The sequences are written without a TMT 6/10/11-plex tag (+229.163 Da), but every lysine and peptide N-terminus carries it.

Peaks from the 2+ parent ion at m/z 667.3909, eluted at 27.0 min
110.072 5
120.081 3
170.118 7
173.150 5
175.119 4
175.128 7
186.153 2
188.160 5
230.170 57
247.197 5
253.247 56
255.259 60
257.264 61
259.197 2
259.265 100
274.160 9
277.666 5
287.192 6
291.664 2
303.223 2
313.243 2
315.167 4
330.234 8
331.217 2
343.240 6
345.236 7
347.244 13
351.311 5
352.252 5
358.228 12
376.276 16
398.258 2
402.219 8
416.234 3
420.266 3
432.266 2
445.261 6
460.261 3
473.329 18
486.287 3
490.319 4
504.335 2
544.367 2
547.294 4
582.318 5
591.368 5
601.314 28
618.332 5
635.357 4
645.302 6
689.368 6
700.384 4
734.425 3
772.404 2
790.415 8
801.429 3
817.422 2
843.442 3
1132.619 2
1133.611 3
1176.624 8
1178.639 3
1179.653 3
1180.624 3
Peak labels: whole tag (230.170); a1 (303.223); b1 (331.217); y1 (376.276); a2 (432.266); b2 (460.261); y2 (473.329); y3 (544.367); b3 (547.294); b4 (618.332); b5 (689.368); b6-H2O (772.404); b6 (790.415); b7-H2O (843.442)
Best match: TESAATAPK (prob. 90%)
Share of listed intensity explained: 20%; Bonds covered: 8 of 8; Taxon: Pisum sativum; Observed mass: 1332.767 Da

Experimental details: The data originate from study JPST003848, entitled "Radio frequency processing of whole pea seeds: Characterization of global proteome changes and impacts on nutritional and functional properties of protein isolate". The specimen is from Lathyrus oleraceus subsp. oleraceus. Recorded for this sample: material: seed protein isolate. Peptides were produced with trypsin as the protease. Measured on Q Exactive.